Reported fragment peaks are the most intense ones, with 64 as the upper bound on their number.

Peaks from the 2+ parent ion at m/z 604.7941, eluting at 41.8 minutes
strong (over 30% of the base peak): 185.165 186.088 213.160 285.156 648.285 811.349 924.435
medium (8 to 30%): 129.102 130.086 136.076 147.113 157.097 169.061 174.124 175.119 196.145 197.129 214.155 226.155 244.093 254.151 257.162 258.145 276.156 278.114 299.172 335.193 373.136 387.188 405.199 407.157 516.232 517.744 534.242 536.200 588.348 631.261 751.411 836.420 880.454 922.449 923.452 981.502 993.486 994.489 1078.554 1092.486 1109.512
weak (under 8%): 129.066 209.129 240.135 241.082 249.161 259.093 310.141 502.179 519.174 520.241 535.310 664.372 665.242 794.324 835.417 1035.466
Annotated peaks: 811.349 y6, 285.156 b3, 924.435 y7, 648.285 y5, 186.088 internal GQ, 129.102 a2, 136.076 Y immonium, 157.097 b2, 1109.512 y9, 387.188 y3-H2O, 534.242 y4, 276.156 y2, 258.145 y2-H2O, 517.744 y8-H2O^2, 147.113 y1, 405.199 y3, 278.114 internal YN, 244.093 internal NE, 407.157 internal YNE, 516.232 y4-H2O, 373.136 internal NEE, 257.162 a3, 631.261 y5-NH3, 299.172 internal GQI, 536.200 internal YNEE, 1092.486 y9-NH3, 130.086 y1-NH3, 502.179 internal NEEE, 794.324 y6-NH3, 259.093 internal EE, 1035.466 y8-NH3, 520.241 internal IYNE, 241.082 internal EE-H2O
Proposed peptide: VGQIYNEEEK - near certain, 99%
Molecular formula: C52H81N13O20; Theoretical neutral mass: 1207.5721 Da; Intensity explained: 64%; Protein match: Fructose-1,6-bisphosphatase (glpX, D5RCD7); Species: Fusobacterium nucleatum; Neutral mass: 1207.574 Da

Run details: Sampled organism(s): Fusobacterium nucleatum subsp. nucleatum ATCC 23726. Recorded for this sample: strain: ATCC 23726; material: cells; genome: NZ_CP028109.1. The peptides result from digestion with trypsin. Instrument = Orbitrap Fusion; fragmentation = HCD.